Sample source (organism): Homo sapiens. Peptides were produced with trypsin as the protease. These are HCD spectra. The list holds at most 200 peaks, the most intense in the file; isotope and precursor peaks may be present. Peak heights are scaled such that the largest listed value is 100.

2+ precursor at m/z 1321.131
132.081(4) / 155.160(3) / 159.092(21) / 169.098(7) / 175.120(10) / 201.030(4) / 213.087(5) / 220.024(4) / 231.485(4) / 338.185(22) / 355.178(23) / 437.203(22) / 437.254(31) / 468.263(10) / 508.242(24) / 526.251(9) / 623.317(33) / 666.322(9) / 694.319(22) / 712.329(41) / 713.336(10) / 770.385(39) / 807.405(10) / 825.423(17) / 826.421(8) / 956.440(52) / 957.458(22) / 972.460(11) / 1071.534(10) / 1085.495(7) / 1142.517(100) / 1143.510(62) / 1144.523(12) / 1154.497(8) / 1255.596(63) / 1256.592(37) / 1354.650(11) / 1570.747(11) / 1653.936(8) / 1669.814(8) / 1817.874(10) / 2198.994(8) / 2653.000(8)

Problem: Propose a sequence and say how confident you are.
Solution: ELDPAWLM(+15.99)VDTVIGEGEFGEVYR 99%

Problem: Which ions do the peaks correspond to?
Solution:
1142.517	y10+
1255.596	y11+
956.440	y8+
712.329	b6+
770.385	y6+
1256.592	y11+ isotope
623.317	y5+
437.254	y3+
508.242	b5-H2O+
355.178	int(PAW)
338.185	y2+
437.203	b4-H2O+
694.319	b6-H2O+
159.092	imm(W)
825.423	b7+
1354.650	y12+
1570.747	y14+
972.460	b8+
1071.534	b9+
713.336	b6+ isotope
175.120	y1+
468.263	int(PAWL)
807.405	b7-H2O+
526.251	b5+
1669.814	y15+
826.421	b7+ isotope
1085.495	y9+
169.098	int(PA)
213.087	int(DP)

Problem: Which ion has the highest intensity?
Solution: The peak at m/z 1142.517 belongs to y10+, i.e. the last 10 residues (GEGEFGEVYR), charge 1+.